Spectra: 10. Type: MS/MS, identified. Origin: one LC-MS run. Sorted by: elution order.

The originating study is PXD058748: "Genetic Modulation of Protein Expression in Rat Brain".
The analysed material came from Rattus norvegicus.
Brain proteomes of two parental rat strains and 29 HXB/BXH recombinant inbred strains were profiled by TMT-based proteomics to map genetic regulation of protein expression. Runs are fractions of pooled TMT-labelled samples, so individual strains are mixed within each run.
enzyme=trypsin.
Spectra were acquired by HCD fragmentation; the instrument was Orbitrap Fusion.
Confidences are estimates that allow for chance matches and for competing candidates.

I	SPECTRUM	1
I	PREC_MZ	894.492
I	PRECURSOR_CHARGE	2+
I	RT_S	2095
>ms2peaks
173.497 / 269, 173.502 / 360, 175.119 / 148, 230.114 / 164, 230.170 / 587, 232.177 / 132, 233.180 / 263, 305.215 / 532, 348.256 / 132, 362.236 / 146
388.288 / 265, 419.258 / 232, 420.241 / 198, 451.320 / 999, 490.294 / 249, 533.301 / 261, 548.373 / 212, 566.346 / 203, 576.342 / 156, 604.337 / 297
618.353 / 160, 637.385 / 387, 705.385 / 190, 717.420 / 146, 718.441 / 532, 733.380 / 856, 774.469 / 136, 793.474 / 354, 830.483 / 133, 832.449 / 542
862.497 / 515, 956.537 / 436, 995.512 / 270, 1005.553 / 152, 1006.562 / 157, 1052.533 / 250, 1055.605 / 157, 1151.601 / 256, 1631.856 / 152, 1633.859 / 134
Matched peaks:
* 451.320 = y_1
* 566.346 = y_2
* 637.385 = y_3
* 793.474 = y_5
* 956.537 = y_6
* 1055.605 = y_7
* 419.258 = b_1
* 533.301 = b_2
* 604.337 = b_3
* 733.380 = b_4
* 832.449 = b_5
* 995.512 = b_6
* 1052.533 = b_7
* 1151.601 = b_8
* 718.441 = y_4-H2O
* 576.342 = a_3
* 705.385 = a_4
* 305.215 = intact tag
Rank 1: (tmtpro)-NNAEVYGVADK(tmtpro)
Assignment confidence: confident, 99%
Modified residues: a TMTpro tag on the N-terminus and a TMTpro tag on K11
Calculated monoisotopic mass: 1786.9711 Da
Intensity explained: 59%
Protein match: Trimethylguanosine synthase (Tgs1, P85107)
Observed mass: 1786.969 Da

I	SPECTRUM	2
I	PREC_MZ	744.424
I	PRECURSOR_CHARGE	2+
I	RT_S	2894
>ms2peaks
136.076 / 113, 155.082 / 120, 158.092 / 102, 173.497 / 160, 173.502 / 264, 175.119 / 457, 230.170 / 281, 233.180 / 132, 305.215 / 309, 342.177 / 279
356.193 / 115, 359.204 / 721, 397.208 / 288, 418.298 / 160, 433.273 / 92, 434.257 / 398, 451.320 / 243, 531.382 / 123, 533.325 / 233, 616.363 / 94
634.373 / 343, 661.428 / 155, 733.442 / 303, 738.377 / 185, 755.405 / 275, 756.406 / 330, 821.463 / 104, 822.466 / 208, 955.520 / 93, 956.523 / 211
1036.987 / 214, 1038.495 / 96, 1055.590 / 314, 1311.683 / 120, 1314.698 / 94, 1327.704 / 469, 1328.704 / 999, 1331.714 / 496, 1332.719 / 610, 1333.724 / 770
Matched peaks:
* 175.119 = y_1
* 359.204 = y_3
* 755.405 = y_7
* 955.520 = y_9
* 434.257 = b_1
* 533.325 = b_2
* 634.373 = b_3
* 733.442 = b_4
* 158.092 = y_1-NH3
* 342.177 = y_3-NH3
* 738.377 = y_7-NH3
* 616.363 = b_3-H2O
* 397.208 = internal PGLE
* 305.215 = intact tag
Rank 1: (tmtpro)-EVTVPGLEPSR
Assignment confidence: confident, 99%
Modified residues: a TMTpro tag on the N-terminus
Calculated monoisotopic mass: 1486.8316 Da
Intensity explained: 37%
Observed mass: 1486.833 Da

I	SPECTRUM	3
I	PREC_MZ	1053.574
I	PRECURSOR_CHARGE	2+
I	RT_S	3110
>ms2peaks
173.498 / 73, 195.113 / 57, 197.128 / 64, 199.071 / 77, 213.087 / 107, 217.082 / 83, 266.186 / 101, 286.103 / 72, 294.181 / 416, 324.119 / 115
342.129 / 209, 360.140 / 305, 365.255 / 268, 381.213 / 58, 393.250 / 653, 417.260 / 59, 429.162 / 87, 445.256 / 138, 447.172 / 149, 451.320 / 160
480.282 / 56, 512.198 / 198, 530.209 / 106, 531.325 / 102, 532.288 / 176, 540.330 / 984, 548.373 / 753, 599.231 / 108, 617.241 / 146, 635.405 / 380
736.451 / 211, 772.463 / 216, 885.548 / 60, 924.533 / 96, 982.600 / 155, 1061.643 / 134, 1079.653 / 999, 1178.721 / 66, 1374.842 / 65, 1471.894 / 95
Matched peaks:
* 451.320 = y_1
* 548.373 = y_2
* 635.405 = y_3
* 772.463 = y_4
* 885.548 = y_5
* 982.600 = y_6
* 1079.653 = y_7
* 1178.721 = y_8
* 1374.842 = y_10
* 1471.894 = y_11
* 736.451 = y_11++
* 360.140 = b_3
* 447.172 = b_4
* 1061.643 = y_7-H2O
* 213.087 = b_2-H2O
* 342.129 = b_3-H2O
* 429.162 = b_4-H2O
* 530.209 = b_5-H2O
* 617.241 = b_6-H2O
* 195.113 = internal PP
* 197.128 = internal PV
* 199.071 = internal SE-H2O
* 217.082 = internal SE
* 294.181 = internal PPV
* 381.213 = internal SPPV
* 393.250 = internal PPVV
* 445.256 = internal PPLH
* 532.288 = internal PPLHS
Rank 1: (ac)-TSESTSPPVVPPLHSPK(tmtpro)
Assignment confidence: confident, 99%
Modified residues: acetylation on the N-terminus and a TMTpro tag on K17
Calculated monoisotopic mass: 2105.1329 Da
Intensity explained: 73%
Protein match: Cold shock domain-containing protein C2 (Csdc2, Q63430)
Observed mass: 2105.133 Da

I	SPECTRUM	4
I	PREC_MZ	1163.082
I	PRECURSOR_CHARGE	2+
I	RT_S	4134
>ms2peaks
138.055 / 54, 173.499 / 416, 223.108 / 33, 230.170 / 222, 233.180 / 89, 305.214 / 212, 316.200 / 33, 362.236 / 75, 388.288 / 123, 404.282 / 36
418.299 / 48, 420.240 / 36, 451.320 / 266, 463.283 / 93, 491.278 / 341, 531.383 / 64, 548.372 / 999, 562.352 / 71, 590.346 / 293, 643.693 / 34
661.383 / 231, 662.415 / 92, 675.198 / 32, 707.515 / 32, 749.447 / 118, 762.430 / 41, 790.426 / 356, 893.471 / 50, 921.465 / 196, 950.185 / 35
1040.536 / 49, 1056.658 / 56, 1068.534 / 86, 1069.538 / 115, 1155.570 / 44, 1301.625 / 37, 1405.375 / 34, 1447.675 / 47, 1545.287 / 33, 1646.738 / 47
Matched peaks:
* 451.320 = y_1
* 548.372 = y_2
* 662.415 = y_3
* 749.447 = y_4
* 362.236 = b_1
* 491.278 = b_2
* 590.346 = b_3
* 661.383 = b_4
* 790.426 = b_5
* 921.465 = b_6
* 1068.534 = b_7
* 1155.570 = b_8
* 1447.675 = b_10
* 463.283 = a_2
* 562.352 = a_3
* 762.430 = a_5
* 893.471 = a_6
* 1040.536 = a_7
* 305.214 = intact tag
Rank 1: (tmtpro)-GEVAEMFSYEESNPK(tmtpro)
Assignment confidence: confident, 99%
Modified residues: a TMTpro tag on the N-terminus and a TMTpro tag on K15
Calculated monoisotopic mass: 2324.1492 Da
Intensity explained: 69%
Protein match: Histocompatibility 13 (Predicted), isoform CRA_d (Hm13, A6KHP9)
Observed mass: 2324.149 Da

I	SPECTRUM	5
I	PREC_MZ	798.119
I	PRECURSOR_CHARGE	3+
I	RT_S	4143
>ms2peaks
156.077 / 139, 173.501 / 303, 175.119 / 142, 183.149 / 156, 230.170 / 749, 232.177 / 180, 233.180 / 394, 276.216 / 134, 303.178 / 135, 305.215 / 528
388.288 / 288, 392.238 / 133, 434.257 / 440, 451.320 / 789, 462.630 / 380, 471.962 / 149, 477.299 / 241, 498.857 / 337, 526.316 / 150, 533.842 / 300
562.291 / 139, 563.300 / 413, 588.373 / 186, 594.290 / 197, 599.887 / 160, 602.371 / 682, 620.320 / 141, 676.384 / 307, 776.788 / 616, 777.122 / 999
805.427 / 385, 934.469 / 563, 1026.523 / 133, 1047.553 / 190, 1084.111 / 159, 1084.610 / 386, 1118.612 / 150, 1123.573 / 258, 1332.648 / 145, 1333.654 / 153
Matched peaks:
* 451.320 = y_1
* 498.857 = y_3++
* 599.887 = y_5++
* 434.257 = b_1
* 563.300 = b_2
* 676.384 = b_3
* 805.427 = b_4
* 934.469 = b_5
* 1047.553 = b_6
* 1332.648 = b_9-CH4SO
* 776.788 = parent-CH4SO+++
* 305.215 = intact tag
* 777.122 = parent-CH4SO+++ 13C
* 1333.654 = b_9-CH4SO 13C
Rank 1: (tmtpro)-EELEELM(ox)SDIK(tmtpro)K(tmtpro)
Assignment confidence: confident, 99%
Modified residues: a TMTpro tag on the N-terminus, oxidation on M7, a TMTpro tag on K11 and a TMTpro tag on K12
Calculated monoisotopic mass: 2391.3389 Da
Intensity explained: 48%
Protein match: Syntaxin-1A (Stx1a, P32851)
Observed mass: 2391.335 Da

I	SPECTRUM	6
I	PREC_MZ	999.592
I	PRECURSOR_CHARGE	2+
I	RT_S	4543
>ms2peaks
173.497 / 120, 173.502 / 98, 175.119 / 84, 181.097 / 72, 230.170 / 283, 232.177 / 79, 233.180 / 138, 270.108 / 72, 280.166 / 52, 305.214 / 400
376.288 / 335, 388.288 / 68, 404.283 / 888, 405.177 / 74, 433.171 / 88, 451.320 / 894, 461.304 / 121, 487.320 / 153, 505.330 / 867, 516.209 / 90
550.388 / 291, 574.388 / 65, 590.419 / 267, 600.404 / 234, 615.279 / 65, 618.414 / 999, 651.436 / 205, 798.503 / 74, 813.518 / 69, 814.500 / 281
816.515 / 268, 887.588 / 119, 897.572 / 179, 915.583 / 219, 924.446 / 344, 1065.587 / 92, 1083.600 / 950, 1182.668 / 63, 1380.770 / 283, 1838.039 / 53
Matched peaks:
* 451.320 = y_1
* 550.388 = y_2
* 651.436 = y_3
* 814.500 = y_4
* 1083.600 = y_7
* 1182.668 = y_8
* 1380.770 = y_10
* 404.283 = b_1
* 505.330 = b_2
* 618.414 = b_3
* 816.515 = b_5
* 915.583 = b_6
* 1065.587 = y_7-H2O
* 487.320 = b_2-H2O
* 600.404 = b_3-H2O
* 798.503 = b_5-H2O
* 897.572 = b_6-H2O
* 376.288 = a_1
* 590.419 = a_3
* 887.588 = a_6
* 270.108 = internal PGD
* 433.171 = internal PGDY
* 305.214 = intact tag
Rank 1: (tmtpro)-VTLPTVPGDYTVK(tmtpro)
Assignment confidence: confident, 99%
Modified residues: a TMTpro tag on the N-terminus and a TMTpro tag on K13
Calculated monoisotopic mass: 1997.1694 Da
Intensity explained: 81%
Observed mass: 1997.169 Da

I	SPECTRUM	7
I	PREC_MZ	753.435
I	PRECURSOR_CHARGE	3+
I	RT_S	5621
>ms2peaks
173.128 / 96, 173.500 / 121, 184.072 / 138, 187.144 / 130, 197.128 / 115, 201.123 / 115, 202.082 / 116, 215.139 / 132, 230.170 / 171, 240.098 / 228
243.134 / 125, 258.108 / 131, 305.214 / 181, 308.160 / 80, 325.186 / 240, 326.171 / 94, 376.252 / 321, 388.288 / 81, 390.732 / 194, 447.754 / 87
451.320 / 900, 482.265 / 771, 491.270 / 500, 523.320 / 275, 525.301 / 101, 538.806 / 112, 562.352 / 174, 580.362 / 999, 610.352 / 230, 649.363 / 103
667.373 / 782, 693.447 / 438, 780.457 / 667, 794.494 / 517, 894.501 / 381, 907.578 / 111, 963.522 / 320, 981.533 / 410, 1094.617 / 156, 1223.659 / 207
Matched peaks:
* 451.320 = y_1
* 580.362 = y_2
* 693.447 = y_3
* 794.494 = y_4
* 907.578 = y_5
* 376.252 = b_1
* 523.320 = b_2
* 610.352 = b_3
* 667.373 = b_4
* 780.457 = b_5
* 894.501 = b_6
* 981.533 = b_7
* 1094.617 = b_8
* 1223.659 = b_9
* 562.352 = y_2-H2O
* 649.363 = b_4-H2O
* 963.522 = b_7-H2O
* 173.128 = internal SL-CO
* 184.072 = internal NS-H2O
* 187.144 = internal LT-CO
* 197.128 = internal LT-H2O
* 201.123 = internal SL
* 202.082 = internal NS
* 215.139 = internal LT
* 240.098 = internal EQ-H2O
* 243.134 = internal LE
* 258.108 = internal EQ
* 305.214 = intact tag
Rank 1: (tmtpro)-AFSGLNSLEQLTLEK(tmtpro)
Assignment confidence: confident, 99%
Modified residues: a TMTpro tag on the N-terminus and a TMTpro tag on K15
Calculated monoisotopic mass: 2257.2815 Da
Intensity explained: 77%
Protein match: Leucine rich repeat neuronal 6A, isoform CRA_a (Lingo1, A6J4R0)
Observed mass: 2257.283 Da

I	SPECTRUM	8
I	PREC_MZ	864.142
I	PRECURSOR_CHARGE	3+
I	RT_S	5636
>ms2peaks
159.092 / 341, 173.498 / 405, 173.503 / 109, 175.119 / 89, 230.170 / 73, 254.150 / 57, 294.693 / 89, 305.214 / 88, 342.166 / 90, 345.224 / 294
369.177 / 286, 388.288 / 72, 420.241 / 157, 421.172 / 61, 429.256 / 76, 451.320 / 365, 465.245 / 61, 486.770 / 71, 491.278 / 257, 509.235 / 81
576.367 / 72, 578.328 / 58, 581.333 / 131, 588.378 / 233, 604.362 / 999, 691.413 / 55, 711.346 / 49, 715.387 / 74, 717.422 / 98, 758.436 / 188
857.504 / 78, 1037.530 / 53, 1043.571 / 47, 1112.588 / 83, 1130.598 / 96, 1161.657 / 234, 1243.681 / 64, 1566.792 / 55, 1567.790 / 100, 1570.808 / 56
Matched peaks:
* 451.320 = y_1
* 588.378 = y_2
* 294.693 = y_2++
* 717.422 = y_3
* 1161.657 = y_7
* 581.333 = y_7++
* 420.241 = b_1
* 491.278 = b_2
* 604.362 = b_3
* 758.436 = b_5
* 857.504 = b_6
* 1043.571 = b_8
* 1130.598 = b_9
* 1243.681 = b_10
* 1112.588 = b_9-H2O
* 576.367 = a_3
* 254.150 = internal PGV
* 369.177 = internal PGVD
* 711.346 = internal PSLFEH
* 159.092 = immonium W
* 305.214 = intact tag
Rank 1: (tmtpro)-DALPGVDASLWPSLFEHK(tmtpro)
Assignment confidence: confident, 99%
Modified residues: a TMTpro tag on the N-terminus and a TMTpro tag on K18
Calculated monoisotopic mass: 2589.4088 Da
Intensity explained: 68%
Protein match: Pannexin-2 (Panx2, P60571)
Observed mass: 2589.404 Da

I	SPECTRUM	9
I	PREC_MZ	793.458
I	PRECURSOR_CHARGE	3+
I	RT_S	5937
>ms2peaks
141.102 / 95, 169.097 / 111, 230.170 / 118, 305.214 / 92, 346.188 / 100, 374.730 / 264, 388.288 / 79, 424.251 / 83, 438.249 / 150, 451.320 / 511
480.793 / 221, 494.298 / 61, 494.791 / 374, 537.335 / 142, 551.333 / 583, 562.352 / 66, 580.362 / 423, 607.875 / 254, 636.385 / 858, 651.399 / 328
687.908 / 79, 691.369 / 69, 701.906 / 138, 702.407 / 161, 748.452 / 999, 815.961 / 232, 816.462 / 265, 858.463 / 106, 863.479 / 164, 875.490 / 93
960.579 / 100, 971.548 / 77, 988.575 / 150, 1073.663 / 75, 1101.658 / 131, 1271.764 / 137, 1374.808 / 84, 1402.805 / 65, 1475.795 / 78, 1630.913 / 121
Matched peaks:
* 451.320 = y_1
* 580.362 = y_2
* 651.399 = y_3
* 748.452 = y_4
* 374.730 = y_4++
* 863.479 = y_5
* 691.369 = b_3
* 346.188 = b_3++
* 875.490 = b_5
* 438.249 = b_5++
* 988.575 = b_6
* 494.791 = b_6++
* 1101.658 = b_7
* 551.333 = b_7++
* 607.875 = b_8++
* 1271.764 = b_9
* 636.385 = b_9++
* 1402.805 = b_10
* 701.906 = b_10++
* 1630.913 = b_12
* 815.961 = b_12++
* 562.352 = y_2-H2O
* 858.463 = b_5-NH3
* 971.548 = b_6-NH3
* 960.579 = a_6
* 1073.663 = a_7
* 1374.808 = a_10
* 141.102 = internal PA-CO
* 169.097 = internal PA
* 305.214 = intact tag
* 702.407 = b_10++ 13C
* 816.462 = b_12++ 13C
Rank 1: (tmtpro)-DRDLAILLGMLDPAEK(tmtpro)
Assignment confidence: confident, 99%
Modified residues: a TMTpro tag on the N-terminus and a TMTpro tag on K16
Calculated monoisotopic mass: 2377.3536 Da
Intensity explained: 90%
Protein match: Peroxiredoxin-6 (Prdx6, O35244)
Observed mass: 2377.352 Da

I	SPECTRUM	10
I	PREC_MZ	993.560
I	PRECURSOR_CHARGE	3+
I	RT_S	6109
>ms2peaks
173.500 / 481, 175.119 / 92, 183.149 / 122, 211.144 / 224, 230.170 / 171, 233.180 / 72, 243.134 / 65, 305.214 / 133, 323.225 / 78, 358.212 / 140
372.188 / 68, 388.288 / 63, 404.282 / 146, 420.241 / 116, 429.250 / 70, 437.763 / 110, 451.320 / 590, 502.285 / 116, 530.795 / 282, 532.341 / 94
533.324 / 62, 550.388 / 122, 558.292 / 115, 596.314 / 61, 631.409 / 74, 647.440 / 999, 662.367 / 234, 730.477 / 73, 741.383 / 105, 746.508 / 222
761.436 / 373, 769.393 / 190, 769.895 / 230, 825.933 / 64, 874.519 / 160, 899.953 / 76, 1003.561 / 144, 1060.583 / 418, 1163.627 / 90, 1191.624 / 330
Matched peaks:
* 451.320 = y_1
* 550.388 = y_2
* 647.440 = y_3
* 746.508 = y_4
* 420.241 = b_1
* 533.324 = b_2
* 662.367 = b_3
* 761.436 = b_4
* 874.519 = b_5
* 1003.561 = b_6
* 1060.583 = b_7
* 1191.624 = b_8
* 1163.627 = a_8
* 183.149 = internal PL-CO
* 211.144 = internal PL
* 243.134 = internal IE
* 358.212 = internal PLF
* 372.188 = internal LSGN
* 429.250 = internal PLFA
* 558.292 = internal PLFAE
* 305.214 = intact tag
Rank 1: (tmtpro)-DIEVLEGMPLFAELSGNLVPVK(tmtpro)
Assignment confidence: confident, 99%
Modified residues: a TMTpro tag on the N-terminus and a TMTpro tag on K22
Calculated monoisotopic mass: 2977.6695 Da
Intensity explained: 65%
Protein match: Ankyrin 1 (Ank1, A0A8I5ZJ94)
Observed mass: 2977.658 Da